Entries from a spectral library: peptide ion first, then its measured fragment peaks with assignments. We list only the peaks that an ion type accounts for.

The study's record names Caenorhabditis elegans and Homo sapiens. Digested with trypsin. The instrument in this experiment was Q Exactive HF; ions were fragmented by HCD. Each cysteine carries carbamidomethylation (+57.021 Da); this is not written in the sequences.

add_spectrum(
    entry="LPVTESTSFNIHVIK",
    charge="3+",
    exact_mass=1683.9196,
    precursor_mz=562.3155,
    peakList=[(120.081,100,"imm(F)"),(147.113,57,"y1"),(129.103,42,"y1-H2O"),(130.087,32,"y1-NH3"),(183.149,25,"a2"),(211.145,25,"b2"),(496.325,21,"y4"),(260.196,16,"y2"),(723.456,15,"y6"),(957.553,13,"y8"),(1145.628,11,"y10"),(350.219,11,"int IHV"),(359.265,11,"y3"),(298.176,10,"int PVT")]
)
Certainty: 99%

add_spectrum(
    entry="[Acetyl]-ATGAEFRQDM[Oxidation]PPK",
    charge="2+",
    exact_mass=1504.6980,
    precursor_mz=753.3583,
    peakList=[(341.218,100,"y3"),(721.358,87,"p-CH4SO++"),(1018.461,84,"b9"),(244.166,48,"y2"),(1165.496,39,"b10"),(1101.497,30,"b10-CH4SO"),(424.256,24,"y4-CH4SO"),(272.125,23,"b3"),(488.254,19,"y4"),(254.114,17,"b3-H2O"),(343.161,14,"b4"),(147.113,12,"y1"),(323.209,11,"y3-H2O"),(226.155,10,"y2-H2O"),(129.103,10,"y1-H2O"),(664.835,9,"y12-CH4SO++"),(197.093,8,"b2-H2O"),(744.352,7,"p-H2O++"),(215.103,7,"b2"),(500.730,6,"b9-H2O++"),(517.761,6,"y8++"),(472.203,6,"b5"),(775.376,5,"b7"),(130.087,5,"y1-NH3"),(696.833,5,"y12++"),(1227.620,5,"y11-CH4SO")]
)
Certainty: 99%